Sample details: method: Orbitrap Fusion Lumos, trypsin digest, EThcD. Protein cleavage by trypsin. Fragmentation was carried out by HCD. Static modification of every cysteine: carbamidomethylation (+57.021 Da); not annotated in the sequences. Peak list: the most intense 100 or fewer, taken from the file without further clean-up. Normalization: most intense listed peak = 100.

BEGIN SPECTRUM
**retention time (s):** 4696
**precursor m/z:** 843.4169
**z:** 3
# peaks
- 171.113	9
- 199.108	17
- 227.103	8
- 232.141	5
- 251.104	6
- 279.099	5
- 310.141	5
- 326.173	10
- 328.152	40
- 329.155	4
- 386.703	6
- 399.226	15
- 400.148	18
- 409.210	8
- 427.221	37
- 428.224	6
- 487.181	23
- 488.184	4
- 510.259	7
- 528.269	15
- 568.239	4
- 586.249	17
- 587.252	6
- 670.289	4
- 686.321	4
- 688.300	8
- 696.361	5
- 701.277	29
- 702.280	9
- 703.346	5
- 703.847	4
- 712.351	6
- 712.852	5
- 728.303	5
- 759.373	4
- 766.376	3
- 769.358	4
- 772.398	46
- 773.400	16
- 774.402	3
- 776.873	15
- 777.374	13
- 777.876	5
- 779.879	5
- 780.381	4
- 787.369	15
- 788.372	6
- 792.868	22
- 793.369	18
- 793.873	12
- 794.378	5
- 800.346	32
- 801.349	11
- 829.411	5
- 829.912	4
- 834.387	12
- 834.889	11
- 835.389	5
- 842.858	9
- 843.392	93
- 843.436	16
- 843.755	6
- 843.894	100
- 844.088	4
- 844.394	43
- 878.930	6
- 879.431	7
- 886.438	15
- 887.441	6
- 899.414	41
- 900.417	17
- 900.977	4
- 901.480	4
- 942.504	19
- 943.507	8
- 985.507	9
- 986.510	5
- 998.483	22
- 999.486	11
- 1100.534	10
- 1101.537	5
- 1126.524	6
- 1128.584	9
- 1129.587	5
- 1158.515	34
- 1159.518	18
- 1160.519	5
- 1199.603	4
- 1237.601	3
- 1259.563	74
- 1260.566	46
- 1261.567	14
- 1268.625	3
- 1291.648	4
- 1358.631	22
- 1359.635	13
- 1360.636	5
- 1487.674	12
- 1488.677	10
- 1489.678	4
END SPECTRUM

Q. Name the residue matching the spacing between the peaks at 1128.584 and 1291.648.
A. Gap of 163.064 observed, consistent with residue mass 163.063 for tyrosine (Y).

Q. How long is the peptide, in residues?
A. 22 amino acid residues.

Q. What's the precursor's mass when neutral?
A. 2527.229 Da. Working: subtract the proton mass 1.00728 from the m/z, then multiply by 3.

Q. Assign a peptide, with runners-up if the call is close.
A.
1) DYSPQHPNKGLYWVAPLNTDGR - 99%

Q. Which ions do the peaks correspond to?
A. y2 232.141, a2 251.104, b2 279.099, y7(2+) 386.703, b6 728.303, y7 772.398, y7 M+1 773.400, y7 M+2 774.402, b15(2+) 878.930, b15(2+) M+1 879.431, y16(2+) 900.977, y16(2+) M+1 901.480, y9 942.504, y9 M+1 943.507, y10 1128.584, y10 M+1 1129.587, b11 1237.601, y11 1291.648

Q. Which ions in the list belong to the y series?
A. y2, y7, y9, y10, y11 and y16.